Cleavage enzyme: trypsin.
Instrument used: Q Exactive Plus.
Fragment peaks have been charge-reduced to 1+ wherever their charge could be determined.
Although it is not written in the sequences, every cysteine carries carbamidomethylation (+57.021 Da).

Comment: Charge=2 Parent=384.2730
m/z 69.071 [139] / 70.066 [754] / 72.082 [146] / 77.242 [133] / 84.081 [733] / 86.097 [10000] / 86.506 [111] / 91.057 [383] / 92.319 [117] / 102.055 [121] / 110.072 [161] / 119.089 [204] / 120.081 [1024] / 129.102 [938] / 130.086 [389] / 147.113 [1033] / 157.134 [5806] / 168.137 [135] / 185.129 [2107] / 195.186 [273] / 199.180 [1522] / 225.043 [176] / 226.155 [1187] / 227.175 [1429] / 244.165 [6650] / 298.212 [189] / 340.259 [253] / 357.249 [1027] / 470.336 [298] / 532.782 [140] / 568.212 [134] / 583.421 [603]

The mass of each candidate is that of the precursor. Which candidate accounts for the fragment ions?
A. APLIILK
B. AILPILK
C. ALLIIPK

It is C, ALLIIPK.

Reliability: firm
Marked peaks:
70.07 imm P
84.08 imm K-NH3
86.10 imm L/I
129.10 y_1-H2O
130.09 y_1-NH3
147.11 y_1
157.13 a_2
185.13 b_2
199.18 internal LL-CO
226.16 y_2-H2O
227.18 internal LL
244.17 y_2
298.21 b_3
340.26 internal LLI
357.25 y_3
470.34 y_4
583.42 y_5